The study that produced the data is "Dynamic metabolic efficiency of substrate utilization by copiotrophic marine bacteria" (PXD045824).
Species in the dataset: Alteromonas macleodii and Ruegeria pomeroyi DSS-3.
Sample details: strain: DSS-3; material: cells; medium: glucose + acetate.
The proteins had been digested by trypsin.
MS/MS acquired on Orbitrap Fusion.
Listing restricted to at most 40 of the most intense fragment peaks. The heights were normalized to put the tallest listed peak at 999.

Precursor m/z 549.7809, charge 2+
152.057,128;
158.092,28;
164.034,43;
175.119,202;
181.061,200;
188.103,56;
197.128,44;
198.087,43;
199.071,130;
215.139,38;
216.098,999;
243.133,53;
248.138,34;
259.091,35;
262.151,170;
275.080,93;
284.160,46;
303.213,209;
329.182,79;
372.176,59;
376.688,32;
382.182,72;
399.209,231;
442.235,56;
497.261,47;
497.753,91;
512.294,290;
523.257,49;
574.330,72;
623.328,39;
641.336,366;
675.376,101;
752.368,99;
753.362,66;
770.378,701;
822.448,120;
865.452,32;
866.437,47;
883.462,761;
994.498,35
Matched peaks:
175.12  y1 +R
262.15  y2 +S
399.21  y3 +H
512.29  y4 +L
641.34  y5 +E
770.38  y6 +E
883.46  y7 +I
442.24  y7^2
216.10  b2 +SQ
329.18  b3 +I
158.09  y1-NH3
382.18  y3-NH3
248.14  y4-NH3^2
623.33  y5-H2O
752.37  y6-H2O
376.69  y6-H2O^2
865.45  y7-H2O
866.44  y7-NH3
994.50  y8-NH3
497.26  y8-H2O^2
497.75  y8-NH3^2
198.09  b2-H2O
199.07  b2-NH3
188.10  a2
215.14  int. IE-CO
243.13  int. IE
259.09  int. EE
372.18  int. IEE
Best candidate: SQIEELHSR
Confidence: confident, 99%
Chemical formula: C45H75N15O17
Error: +0.6 ppm
Intensity explained: 80%
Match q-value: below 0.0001
Protein match: WHEP-TRS domain-containing protein (SPO1866, Q5LSA2)
Protein positions: 2-10
Organism: Ruegeria pomeroyi
Precursor neutral mass: 1097.547 Da
Residues the ladder does not order: S1-Q2